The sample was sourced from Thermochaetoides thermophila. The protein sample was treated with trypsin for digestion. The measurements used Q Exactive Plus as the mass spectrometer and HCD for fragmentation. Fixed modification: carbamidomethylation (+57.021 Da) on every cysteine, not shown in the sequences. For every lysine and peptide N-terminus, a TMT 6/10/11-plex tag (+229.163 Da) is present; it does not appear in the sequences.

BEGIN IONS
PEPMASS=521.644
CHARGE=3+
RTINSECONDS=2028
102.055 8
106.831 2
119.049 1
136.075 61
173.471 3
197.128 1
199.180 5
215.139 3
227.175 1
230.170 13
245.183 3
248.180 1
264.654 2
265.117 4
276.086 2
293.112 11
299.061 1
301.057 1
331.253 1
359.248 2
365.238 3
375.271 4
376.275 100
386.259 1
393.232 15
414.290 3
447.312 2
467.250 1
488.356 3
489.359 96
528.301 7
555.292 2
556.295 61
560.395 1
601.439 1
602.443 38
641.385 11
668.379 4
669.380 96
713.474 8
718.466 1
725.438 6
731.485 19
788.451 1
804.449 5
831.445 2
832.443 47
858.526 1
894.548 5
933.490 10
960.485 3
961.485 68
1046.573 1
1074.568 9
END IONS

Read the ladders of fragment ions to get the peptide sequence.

In neutral form, the 3+ precursor at m/z 521.644 has a mass of 1561.910 Da.

With water plus a proton (19.018) as the starting point, the y ladder from the C-terminus reads:
y1 376.275: +357.257 = K(+229.16)
y2 489.359: +113.084 = L/I
y3 602.443: +113.084 = L/I
y4 731.485: +129.042 = E
y5 894.548: +163.063 = Y
Gap between the last y ion and the whole peptide (MH+): 668.37 = a gap (residues unknown)

b ions, from the N-terminus, starting at a proton (1.007):
b1 393.232: +392.225 = Y with the terminal +229.16
b2 556.295: +163.063 = Y
b3 669.380: +113.085 = L/I
b4 832.443: +163.063 = Y
b5 961.485: +129.042 = E
b6 1074.568: +113.083 = L/I
MH+ - H2O - last b ion: 470.34 = a gap that fits K(+229.16) + L/I (order open)

The match is YYIYELLK (calculated mass 1561.916 Da). The ladders do not distinguish L from I.

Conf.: 99%
Matched peaks:
m/z 102.055: immonium E
m/z 136.075: immonium Y
m/z 199.180: int LL-CO
m/z 227.175: int LL
m/z 230.170: intact tag
m/z 245.183: y2++
m/z 265.117: int YE-CO
m/z 293.112: int YE
m/z 359.248: y1-NH3
m/z 365.238: a1
m/z 376.275: y1
m/z 393.232: b1
m/z 489.359: y2
m/z 528.301: a2
m/z 556.295: b2
m/z 602.443: y3
m/z 641.385: a3
m/z 669.380: b3
m/z 713.474: y4-H2O
m/z 731.485: y4
m/z 804.449: a4
m/z 832.443: b4
m/z 894.548: y5
m/z 933.490: a5
m/z 961.485: b5
m/z 1046.573: a6
m/z 1074.568: b6